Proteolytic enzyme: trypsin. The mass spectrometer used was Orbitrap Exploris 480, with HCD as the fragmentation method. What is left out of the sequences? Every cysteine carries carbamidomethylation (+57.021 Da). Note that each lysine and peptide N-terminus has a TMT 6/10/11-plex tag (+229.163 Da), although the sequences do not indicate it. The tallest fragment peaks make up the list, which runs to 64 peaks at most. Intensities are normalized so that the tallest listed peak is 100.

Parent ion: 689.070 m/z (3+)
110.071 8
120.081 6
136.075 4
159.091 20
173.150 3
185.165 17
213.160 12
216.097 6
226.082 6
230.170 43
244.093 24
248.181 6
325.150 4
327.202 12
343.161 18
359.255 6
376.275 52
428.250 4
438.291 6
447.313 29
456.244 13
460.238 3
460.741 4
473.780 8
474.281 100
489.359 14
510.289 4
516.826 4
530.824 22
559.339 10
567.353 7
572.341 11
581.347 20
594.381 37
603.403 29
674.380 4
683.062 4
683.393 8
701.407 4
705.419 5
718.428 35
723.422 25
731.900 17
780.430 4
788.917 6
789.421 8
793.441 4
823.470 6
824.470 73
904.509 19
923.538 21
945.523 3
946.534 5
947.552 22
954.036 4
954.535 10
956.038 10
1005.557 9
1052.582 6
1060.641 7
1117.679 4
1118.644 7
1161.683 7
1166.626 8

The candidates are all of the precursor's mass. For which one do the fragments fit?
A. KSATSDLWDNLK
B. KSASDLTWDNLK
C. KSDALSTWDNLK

It is B, KSASDLTWDNLK. Compare the matched b and y ions: 10 for A, 15 for B and 13 for C.

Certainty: high, 99%
Explained peaks:
159.091 W immonium
230.170 whole tag
343.161 DNL internal
376.275 y1
474.281 b5^2+
489.359 y2
530.824 b6^2+
572.341 b7-18^2+
581.347 b7^2+
603.403 y3
683.062 precursor-18^3+
683.393 precursor-17^3+
701.407 y4-17
718.428 y4
731.900 b9^2+
788.917 b10^2+
789.421 b10^2+ isotope
904.509 y5
947.552 b5
1005.557 y6
1060.641 b6
1118.644 y7
1161.683 b7